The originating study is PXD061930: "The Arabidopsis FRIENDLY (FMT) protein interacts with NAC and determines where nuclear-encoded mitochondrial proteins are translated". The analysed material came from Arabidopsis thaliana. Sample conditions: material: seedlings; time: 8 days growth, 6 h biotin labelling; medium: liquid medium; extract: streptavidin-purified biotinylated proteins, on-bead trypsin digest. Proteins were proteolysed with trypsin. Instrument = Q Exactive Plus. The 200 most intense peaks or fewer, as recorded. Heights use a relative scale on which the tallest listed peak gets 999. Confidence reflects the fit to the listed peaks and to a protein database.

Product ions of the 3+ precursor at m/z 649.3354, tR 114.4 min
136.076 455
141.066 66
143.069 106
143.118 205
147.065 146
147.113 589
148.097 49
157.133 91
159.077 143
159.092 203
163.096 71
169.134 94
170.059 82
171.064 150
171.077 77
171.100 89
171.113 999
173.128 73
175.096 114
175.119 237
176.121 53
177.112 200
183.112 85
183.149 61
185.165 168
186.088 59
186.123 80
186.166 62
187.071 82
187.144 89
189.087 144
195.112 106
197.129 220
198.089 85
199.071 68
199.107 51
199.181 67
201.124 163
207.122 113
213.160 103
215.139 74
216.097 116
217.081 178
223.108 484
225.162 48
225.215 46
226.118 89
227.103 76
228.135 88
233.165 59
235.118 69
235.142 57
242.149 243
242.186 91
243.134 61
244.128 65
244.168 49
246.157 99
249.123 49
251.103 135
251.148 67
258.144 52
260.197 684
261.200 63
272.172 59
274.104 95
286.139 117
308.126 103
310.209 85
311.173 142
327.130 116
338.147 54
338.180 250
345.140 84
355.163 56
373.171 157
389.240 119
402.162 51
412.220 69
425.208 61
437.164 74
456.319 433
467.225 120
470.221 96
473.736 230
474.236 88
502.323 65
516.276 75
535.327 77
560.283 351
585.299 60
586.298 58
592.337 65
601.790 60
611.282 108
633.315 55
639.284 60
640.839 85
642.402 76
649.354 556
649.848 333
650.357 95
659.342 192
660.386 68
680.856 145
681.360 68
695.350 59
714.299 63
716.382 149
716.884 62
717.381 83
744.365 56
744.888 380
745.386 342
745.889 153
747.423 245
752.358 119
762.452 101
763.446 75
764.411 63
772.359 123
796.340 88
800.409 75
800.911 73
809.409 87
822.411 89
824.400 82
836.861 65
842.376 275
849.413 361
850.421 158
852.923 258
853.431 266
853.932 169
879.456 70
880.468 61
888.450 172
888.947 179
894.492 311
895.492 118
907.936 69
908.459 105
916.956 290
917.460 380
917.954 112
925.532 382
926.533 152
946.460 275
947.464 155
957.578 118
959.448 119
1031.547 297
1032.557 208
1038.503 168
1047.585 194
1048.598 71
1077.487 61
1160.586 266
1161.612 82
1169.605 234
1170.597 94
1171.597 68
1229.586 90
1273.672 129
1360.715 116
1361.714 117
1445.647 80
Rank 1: LGASEGASLEHFSSALELK
ID confidence: confident
Theoretical neutral mass: 1944.9793 Da
Mass error: +2.6 ppm
Measured neutral mass: 1944.984 Da
Order not shown by the fragments: S14-A15
Peak assignments: 147.11 [y1] | 260.20 [y2] | 389.24 [y3] | 502.32 [y4] | 660.39 [y6] | 747.42 [y7] | 894.49 [y8] | 1031.55 [y9] | 516.28 [y9²⁺] | 1160.59 [y10] | 1273.67 [y11] | 1360.72 [y12] | 680.86 [y12²⁺] | 716.38 [y13²⁺] | 744.89 [y14²⁺] | 809.41 [y15²⁺] | 852.92 [y16²⁺] | 888.45 [y17²⁺] | 916.96 [y18²⁺] | 171.11 [b2] | 242.15 [b3] | 242.19 [y2-H2O] | 800.41 [y15-H2O²⁺] | 907.94 [y18-H2O²⁺] | 311.17 [b4-H2O] | 143.12 [a2] | 198.09 [internal GAS-H2O] | 216.10 [internal GAS] | 274.10 [internal SEG] | 345.14 [internal GASE] | 467.23 [internal SLEH] | 261.20 [y2 M+1] | 681.36 [y12²⁺ M+1] | 716.88 [y13²⁺ M+1] | 717.38 [y13²⁺ M+2] | 745.39 [y14²⁺ M+1] | 745.89 [y14²⁺ M+2] | 800.91 [y15-H2O²⁺ M+1] | 853.43 [y16²⁺ M+1] | 853.93 [y16²⁺ M+2] | 888.95 [y17²⁺ M+1] | 895.49 [y8 M+1] | 917.46 [y18²⁺ M+1] | 917.95 [y18²⁺ M+2] | 1032.56 [y9 M+1] | 1361.71 [y12 M+1]